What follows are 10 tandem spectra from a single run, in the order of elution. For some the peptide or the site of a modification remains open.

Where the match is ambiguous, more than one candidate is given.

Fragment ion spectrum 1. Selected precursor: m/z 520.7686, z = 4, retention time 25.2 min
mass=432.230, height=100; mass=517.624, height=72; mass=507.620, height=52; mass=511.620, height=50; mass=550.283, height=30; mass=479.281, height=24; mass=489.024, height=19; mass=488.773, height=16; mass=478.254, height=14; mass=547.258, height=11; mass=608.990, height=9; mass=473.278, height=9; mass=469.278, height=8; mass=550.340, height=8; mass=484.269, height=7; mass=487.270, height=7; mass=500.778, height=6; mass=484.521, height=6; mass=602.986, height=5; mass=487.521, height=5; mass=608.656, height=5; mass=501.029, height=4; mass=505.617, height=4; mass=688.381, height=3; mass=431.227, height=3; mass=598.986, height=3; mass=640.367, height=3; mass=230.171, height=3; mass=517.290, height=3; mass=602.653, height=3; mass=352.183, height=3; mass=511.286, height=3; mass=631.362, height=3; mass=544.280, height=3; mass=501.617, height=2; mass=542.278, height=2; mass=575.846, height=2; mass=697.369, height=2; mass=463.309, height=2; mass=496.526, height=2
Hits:
1) [+229.1629]-SDDRESK[+229.1629]SS[+79.9663]SSK[+229.1629] (50%)
2) [+229.1629]-SDDRESK[+229.1629]S[+79.9663]SSSK[+229.1629] (35%)
3) [+229.1629]-SDDRES[+79.9663]K[+229.1629]SSSSK[+229.1629] (15%)
Peak labels, taking the likeliest candidate:
tag ion: 230.171
b(4)++: 352.183
b(2)+: 432.230
y(2)+: 463.309
b(3)+: 547.258
y(10)+++: 550.283
y(3)+: 550.340
y(7)-H3PO4++: 575.846
y(8)-H3PO4++: 640.367

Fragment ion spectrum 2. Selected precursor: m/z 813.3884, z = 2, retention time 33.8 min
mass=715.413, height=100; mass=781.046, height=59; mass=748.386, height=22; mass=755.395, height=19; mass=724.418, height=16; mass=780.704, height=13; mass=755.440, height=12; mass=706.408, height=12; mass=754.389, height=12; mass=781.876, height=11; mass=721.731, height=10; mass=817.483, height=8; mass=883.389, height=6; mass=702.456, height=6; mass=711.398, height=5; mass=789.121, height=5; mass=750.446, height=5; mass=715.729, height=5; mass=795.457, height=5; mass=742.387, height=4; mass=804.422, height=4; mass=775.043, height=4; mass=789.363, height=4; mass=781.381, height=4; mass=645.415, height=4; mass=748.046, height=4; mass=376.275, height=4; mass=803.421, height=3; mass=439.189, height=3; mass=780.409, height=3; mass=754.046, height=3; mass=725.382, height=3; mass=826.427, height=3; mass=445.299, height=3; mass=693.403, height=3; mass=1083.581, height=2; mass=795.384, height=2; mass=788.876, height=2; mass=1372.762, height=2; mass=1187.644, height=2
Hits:
1) [+229.1629]-RNTS[+79.9663]DSLS[+79.9663]K[+229.1629] (45%)
2) [+229.1629]-RNTS[+79.9663]DS[+79.9663]LSK[+229.1629] (15%)
3) [+229.1629]-RNT[+79.9663]SDSLS[+79.9663]K[+229.1629] (15%)
4) [+229.1629]-RNT[+79.9663]SDS[+79.9663]LSK[+229.1629] (5%)
Peak labels, taking the likeliest candidate:
y(1)+: 376.275
y(2)-H3PO4+: 445.299
y(4)-H3PO4+: 645.415
y(4)-H2O+: 725.382
b(5)+: 883.389

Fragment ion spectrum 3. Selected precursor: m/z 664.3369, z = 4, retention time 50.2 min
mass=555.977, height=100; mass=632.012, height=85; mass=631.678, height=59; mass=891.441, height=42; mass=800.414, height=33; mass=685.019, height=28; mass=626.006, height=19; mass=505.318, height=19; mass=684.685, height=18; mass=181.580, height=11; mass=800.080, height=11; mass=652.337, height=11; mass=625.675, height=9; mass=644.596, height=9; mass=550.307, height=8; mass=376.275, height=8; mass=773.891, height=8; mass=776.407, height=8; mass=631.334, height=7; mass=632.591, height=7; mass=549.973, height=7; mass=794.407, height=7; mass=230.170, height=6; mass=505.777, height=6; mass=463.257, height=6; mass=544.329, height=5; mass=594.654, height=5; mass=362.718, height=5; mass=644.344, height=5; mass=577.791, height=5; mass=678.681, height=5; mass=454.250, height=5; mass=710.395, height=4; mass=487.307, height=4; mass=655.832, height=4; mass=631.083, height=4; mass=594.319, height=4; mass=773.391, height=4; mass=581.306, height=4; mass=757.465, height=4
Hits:
1) [+229.1629]-NSIYS[+79.9663]DTQSSK[+229.1629]REDEK[+229.1629] (65%)
2) [+229.1629]-NSIYSDTQSS[+79.9663]K[+229.1629]REDEK[+229.1629] (5%)
3) [+229.1629]-NSIYSDTQS[+79.9663]SK[+229.1629]REDEK[+229.1629] (5%)
4) [+229.1629]-NS[+79.9663]IYSDTQSSK[+229.1629]REDEK[+229.1629] (5%)
Peak labels, taking the likeliest candidate:
tag ion: 230.170
y(1)+: 376.275
y(2)-H2O+: 487.307
y(2)+: 505.318
b(3)+: 544.329
y(10)+++: 555.977
y(11)+++: 594.319
y(11)+++ 13C: 594.654
y(8)-NH3++: 710.395
b(5)-H3PO4+: 776.407
b(6)-H3PO4+: 891.441

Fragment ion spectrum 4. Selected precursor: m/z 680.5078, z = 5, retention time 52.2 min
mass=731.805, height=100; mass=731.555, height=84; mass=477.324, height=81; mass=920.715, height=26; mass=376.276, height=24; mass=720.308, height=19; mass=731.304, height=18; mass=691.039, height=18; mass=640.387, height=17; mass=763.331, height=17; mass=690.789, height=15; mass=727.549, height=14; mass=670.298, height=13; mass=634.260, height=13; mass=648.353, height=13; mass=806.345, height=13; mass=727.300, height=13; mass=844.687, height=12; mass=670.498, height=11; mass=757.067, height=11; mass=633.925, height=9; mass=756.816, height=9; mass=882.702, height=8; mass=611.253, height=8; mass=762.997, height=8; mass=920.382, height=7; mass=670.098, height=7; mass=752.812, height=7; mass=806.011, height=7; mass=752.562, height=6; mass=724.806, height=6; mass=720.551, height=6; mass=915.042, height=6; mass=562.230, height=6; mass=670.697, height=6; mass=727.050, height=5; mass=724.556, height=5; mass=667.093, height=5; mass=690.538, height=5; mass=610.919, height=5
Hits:
1) [+229.1629]-STHSHQSDHQNDFS[+79.9663]LQQEDNNYTK[+229.1629] (30%)
2) [+229.1629]-STHS[+79.9663]HQSDHQNDFSLQQEDNNYTK[+229.1629] (20%)
3) [+229.1629]-STHSHQS[+79.9663]DHQNDFSLQQEDNNYTK[+229.1629] (20%)
4) [+229.1629]-S[+79.9663]THSHQSDHQNDFSLQQEDNNYTK[+229.1629] (10%)
Peak labels, taking the likeliest candidate:
y(1)+: 376.276
y(2)+: 477.324
y(3)+: 640.387
b(16)+++: 720.308
b(17)+++: 762.997
b(17)+++ 13C: 763.331
b(18)+++: 806.011
b(18)+++ 13C: 806.345
b(21)+++: 920.382

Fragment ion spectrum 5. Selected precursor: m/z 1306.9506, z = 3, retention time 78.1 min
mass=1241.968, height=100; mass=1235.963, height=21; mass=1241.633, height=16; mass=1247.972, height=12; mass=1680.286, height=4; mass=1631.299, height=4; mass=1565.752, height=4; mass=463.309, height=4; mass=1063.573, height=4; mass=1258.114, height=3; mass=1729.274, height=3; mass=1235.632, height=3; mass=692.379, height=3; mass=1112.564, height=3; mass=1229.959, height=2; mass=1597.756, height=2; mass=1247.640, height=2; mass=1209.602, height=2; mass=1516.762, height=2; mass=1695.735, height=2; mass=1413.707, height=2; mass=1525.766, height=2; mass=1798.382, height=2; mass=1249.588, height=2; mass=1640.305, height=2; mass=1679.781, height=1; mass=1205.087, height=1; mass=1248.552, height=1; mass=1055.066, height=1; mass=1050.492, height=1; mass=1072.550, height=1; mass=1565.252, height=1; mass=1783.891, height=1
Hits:
1) [+229.1629]-IENEELNNVES[+79.9663]DK[+229.1629]YK[+229.1629]S[+79.9663]ENEDNDSK[+229.1629] (90%)
Precursor error: +0.8 ppm
Peak labels:
y(2)+: 463.309
y(4)+: 692.379
y(7)+: 1050.492
y(12)-H3PO4++: 1063.573
y(12)++: 1112.564
y(9)-H3PO4+: 1248.552
b(10)+: 1413.707
b(20)-H3PO4++: 1565.252
b(20)-H3PO4++ 13C: 1565.752
b(12)-H3PO4+: 1597.756
b(22)-H3PO4++: 1679.781
b(22)-H3PO4++ 13C: 1680.286
b(12)+: 1695.735

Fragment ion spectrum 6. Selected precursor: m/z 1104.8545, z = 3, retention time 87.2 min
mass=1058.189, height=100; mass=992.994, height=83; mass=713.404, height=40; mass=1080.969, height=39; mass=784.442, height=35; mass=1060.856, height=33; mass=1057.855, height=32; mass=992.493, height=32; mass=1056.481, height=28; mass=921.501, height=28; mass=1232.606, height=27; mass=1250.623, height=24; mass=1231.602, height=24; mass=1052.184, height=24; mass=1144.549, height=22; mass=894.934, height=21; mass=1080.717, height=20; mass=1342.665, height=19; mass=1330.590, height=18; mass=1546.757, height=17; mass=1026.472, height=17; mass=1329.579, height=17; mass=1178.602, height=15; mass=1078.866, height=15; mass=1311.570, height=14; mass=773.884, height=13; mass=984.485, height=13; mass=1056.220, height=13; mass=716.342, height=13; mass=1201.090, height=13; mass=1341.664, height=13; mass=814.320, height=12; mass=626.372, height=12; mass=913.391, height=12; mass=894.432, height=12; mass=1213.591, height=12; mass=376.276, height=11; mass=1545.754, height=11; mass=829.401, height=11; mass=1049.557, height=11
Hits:
1) [+229.1629]-S[+79.9663]NTSDVLSSEPVNQGFYEQHASSYK[+229.1629] (45%)
2) [+229.1629]-SNTS[+79.9663]DVLSSEPVNQGFYEQHASSYK[+229.1629] (40%)
3) [+229.1629]-SNT[+79.9663]SDVLSSEPVNQGFYEQHASSYK[+229.1629] (15%)
Peak labels, taking the likeliest candidate:
y(1)+: 376.276
y(3)+: 626.372
y(4)+: 713.404
b(5)-H3PO4+: 716.342
y(5)+: 784.442
b(5)+: 814.320
y(13)++: 894.432
y(13)++ 13C: 894.934
b(6)+: 913.391
y(6)+: 921.501
y(15)++: 992.493
b(7)+: 1026.472
y(7)+: 1049.557
y(8)+: 1178.602
b(10)-H3PO4+: 1231.602
b(10)-H3PO4+ 13C: 1232.606
b(10)-H2O+: 1311.570
b(10)+: 1329.579
b(10)+ 13C: 1330.590
y(9)+: 1341.664
y(9)+ 13C: 1342.665
y(11)+: 1545.754
y(11)+ 13C: 1546.757

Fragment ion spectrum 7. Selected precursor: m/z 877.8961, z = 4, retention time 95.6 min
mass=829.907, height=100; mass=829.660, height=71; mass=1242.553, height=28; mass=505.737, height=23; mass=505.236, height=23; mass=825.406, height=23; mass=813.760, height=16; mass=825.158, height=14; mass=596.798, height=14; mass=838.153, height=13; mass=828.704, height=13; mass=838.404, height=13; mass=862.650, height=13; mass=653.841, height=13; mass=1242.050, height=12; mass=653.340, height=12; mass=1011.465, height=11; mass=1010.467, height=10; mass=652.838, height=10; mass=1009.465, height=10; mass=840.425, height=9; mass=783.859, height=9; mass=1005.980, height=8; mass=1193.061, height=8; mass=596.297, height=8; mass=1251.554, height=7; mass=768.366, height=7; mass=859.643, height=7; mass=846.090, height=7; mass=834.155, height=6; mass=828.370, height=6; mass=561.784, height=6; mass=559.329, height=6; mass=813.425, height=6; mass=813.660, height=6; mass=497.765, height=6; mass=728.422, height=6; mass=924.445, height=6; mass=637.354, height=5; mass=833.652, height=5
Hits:
1) [+229.1629]-LSEPAHEES[+79.9663]IYFTYRS[+79.9663]VTPC[+57.0215]DM[+15.9949]NK[+229.1629] (50%)
2) [+229.1629]-LSEPAHEES[+79.9663]IYFT[+79.9663]YRSVTPC[+57.0215]DM[+15.9949]NK[+229.1629] (20%)
3) [+229.1629]-LSEPAHEES[+79.9663]IYFTYRSVT[+79.9663]PC[+57.0215]DM[+15.9949]NK[+229.1629] (10%)
Peak labels, taking the likeliest candidate:
y(6)++: 505.236
y(6)++ 13C: 505.737
b(3)+: 559.329
b(8)++: 561.784
b(9)-H3PO4++: 596.297
y(3)+: 637.354
b(10)-H3PO4++: 652.838
b(10)-H3PO4++ 13C: 653.340
b(10)-H3PO4++ 13C2: 653.841
y(6)+: 1009.465
y(6)+ 13C: 1010.467
y(6)+ 13C2: 1011.465
b(18)-NH3++: 1242.050
b(18)-NH3++ 13C: 1242.553

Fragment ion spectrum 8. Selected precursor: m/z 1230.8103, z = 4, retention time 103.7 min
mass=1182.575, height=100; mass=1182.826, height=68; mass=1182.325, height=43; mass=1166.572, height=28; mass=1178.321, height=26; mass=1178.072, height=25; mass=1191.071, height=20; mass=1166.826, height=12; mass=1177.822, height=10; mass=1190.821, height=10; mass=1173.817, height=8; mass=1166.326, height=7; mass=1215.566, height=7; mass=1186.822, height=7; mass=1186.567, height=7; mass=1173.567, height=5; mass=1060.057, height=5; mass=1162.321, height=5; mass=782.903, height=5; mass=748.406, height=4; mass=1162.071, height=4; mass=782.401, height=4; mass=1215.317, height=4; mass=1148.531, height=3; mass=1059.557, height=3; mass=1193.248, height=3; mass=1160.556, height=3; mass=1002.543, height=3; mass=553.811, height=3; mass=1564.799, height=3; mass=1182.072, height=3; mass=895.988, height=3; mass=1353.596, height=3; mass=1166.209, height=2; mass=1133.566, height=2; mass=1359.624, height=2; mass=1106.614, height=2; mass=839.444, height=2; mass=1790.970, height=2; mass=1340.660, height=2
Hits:
1) [+229.1629]-K[+229.1629]SETSDINDDLINVDM[+15.9949]HEFS[+79.9663]NNEK[+229.1629]DESS[+79.9663]DENEK[+229.1629] (30%)
2) [+229.1629]-K[+229.1629]SETSDINDDLINVDM[+15.9949]HEFS[+79.9663]NNEK[+229.1629]DES[+79.9663]SDENEK[+229.1629] (25%)
Peak labels, taking the likeliest candidate:
b(6)++: 553.811
y(4)+: 748.406
b(10)++: 782.401
b(10)++ 13C: 782.903
b(15)++: 1059.557
b(15)++ 13C: 1060.057
b(6)+: 1106.614
y(8)-H3PO4+: 1148.531

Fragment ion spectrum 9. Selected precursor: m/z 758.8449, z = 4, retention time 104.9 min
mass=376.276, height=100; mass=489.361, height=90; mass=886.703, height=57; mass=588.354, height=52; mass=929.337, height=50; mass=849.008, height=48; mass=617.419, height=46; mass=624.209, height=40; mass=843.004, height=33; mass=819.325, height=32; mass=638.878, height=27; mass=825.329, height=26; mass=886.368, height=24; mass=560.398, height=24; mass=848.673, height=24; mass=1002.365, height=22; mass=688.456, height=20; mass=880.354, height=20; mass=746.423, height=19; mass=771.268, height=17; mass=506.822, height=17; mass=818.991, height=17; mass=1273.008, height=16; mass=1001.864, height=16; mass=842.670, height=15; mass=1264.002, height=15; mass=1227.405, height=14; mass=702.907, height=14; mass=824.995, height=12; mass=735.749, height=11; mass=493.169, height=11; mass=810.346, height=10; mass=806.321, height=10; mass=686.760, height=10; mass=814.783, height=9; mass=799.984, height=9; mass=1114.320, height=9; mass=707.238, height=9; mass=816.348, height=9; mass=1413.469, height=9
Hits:
1) [+42.0106]-S[+79.9663]DHEMYDNIDAGASQTYPVQAGAIK[+229.1629] (90%)
2) [+42.0106]-SDHEMY[+79.9663]DNIDAGASQTYPVQAGAIK[+229.1629] (5%)
Precursor error: +1.0 ppm
Peak labels, taking the likeliest candidate:
y(1)+: 376.276
y(2)+: 489.361
b(4)-H3PO4+: 493.169
y(8)++: 506.822
y(3)+: 560.398
y(9)++: 588.354
y(4)+: 617.419
b(5)-H3PO4+: 624.209
y(10)++: 638.878
b(12)-H3PO4++: 686.760
y(5)+: 688.456
y(11)++: 702.907
b(11)++: 707.238
b(12)++: 735.749
y(12)++: 746.423
b(13)++: 771.268
b(14)++: 814.783
b(16)-H3PO4++: 880.354
b(16)++: 929.337
b(17)-H2O++: 1001.864
b(17)-H2O++ 13C: 1002.365
b(8)+: 1114.320
b(9)+: 1227.405
b(23)-NH3++: 1264.002
b(11)+: 1413.469

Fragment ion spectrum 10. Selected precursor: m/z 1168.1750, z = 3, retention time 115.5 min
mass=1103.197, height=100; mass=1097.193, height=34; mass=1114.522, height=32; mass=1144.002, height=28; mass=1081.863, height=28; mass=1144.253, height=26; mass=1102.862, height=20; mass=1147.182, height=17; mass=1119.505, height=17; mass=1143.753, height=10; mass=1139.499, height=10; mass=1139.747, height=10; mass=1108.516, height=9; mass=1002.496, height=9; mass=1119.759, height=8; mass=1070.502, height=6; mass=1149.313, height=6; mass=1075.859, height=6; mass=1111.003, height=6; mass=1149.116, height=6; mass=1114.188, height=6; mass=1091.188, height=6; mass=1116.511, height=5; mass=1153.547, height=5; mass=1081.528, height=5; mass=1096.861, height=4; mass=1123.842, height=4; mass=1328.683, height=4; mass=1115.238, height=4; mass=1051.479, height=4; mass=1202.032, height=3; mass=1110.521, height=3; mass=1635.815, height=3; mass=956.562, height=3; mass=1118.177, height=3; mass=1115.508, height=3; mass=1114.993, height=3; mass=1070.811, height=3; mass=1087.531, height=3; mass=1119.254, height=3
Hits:
1) [+229.1629]-LEEIIEENES[+79.9663]HTERT[+79.9663]EGDNFMM[+15.9949]SK[+229.1629] (20%)
2) [+229.1629]-LEEIIEENES[+79.9663]HTERT[+79.9663]EGDNFM[+15.9949]MSK[+229.1629] (20%)
3) [+229.1629]-LEEIIEENESHT[+79.9663]ERT[+79.9663]EGDNFM[+15.9949]MSK[+229.1629] (10%)
4) [+229.1629]-LEEIIEENES[+79.9663]HT[+79.9663]ERTEGDNFM[+15.9949]MSK[+229.1629] (5%)
Peak labels, taking the likeliest candidate:
b(6)+: 956.562
y(6)+: 1002.496
b(15)-H3PO4++: 1051.479
b(18)-H3PO4++: 1202.032
b(9)+: 1328.683
b(12)-H3PO4+: 1635.815

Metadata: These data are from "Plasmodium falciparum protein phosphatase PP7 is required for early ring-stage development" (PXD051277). The sample analysed here came from Plasmodium falciparum 3D7. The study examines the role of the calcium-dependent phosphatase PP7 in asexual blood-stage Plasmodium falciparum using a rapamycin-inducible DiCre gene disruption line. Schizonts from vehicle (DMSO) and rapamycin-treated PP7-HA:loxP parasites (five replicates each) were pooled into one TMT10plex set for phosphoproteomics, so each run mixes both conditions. Sample details: strain: 3D7 DiCre PP7-HA:loxP; material: schizonts (saponin-lysed parasite pellet); medium: RPMI 1640 with Albumax II in human erythrocytes; extract: SMOAC phosphopeptide enrichment, basic reversed-phase fractionation; tmt channels: vehicle (DMSO) vs rapamycin-induced PP7 disruption, 5 each; fraction: fraction 4. The enzyme used for digestion was trypsin. The peptide ions were fragmented by CID; the mass spectrometer was Orbitrap Eclipse.